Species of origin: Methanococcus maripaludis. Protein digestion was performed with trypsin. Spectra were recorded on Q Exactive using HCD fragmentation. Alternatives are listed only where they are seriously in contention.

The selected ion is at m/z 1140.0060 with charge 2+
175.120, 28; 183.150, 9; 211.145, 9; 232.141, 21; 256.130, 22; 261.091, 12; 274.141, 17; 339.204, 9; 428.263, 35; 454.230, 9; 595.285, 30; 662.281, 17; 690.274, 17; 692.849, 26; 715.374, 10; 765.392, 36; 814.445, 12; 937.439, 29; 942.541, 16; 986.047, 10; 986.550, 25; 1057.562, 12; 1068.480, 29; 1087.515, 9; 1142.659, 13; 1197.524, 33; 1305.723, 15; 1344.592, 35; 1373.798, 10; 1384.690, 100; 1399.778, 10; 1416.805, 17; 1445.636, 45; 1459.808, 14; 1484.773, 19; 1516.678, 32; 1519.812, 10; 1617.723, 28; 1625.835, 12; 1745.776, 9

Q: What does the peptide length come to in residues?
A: It contains 21 residues.

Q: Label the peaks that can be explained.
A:
- y1 +R, 175.120
- y5, 595.285
- y7 +AV, 765.392
- y9 +GD, 937.439
- y10 +M, 1068.480
- y11 +E, 1197.524
- y12 +F, 1344.592
- y13 +T, 1445.636
- y14 +A, 1516.678
- y15 +T, 1617.723
- y16 +Q, 1745.776
- b3 +SSV, 274.141
- b6 +MEQ, 662.281
- b3-H2O, 256.130
- int ME, 261.091

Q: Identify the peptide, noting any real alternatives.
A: SSVMEQTATFEMGDAVGSFER
Estimated confidence: 99%

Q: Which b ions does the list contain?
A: b3 and b6.

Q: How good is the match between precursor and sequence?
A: Calculated m/z: 1140.0014; error: +4.1 ppm.

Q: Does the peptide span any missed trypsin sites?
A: No, none.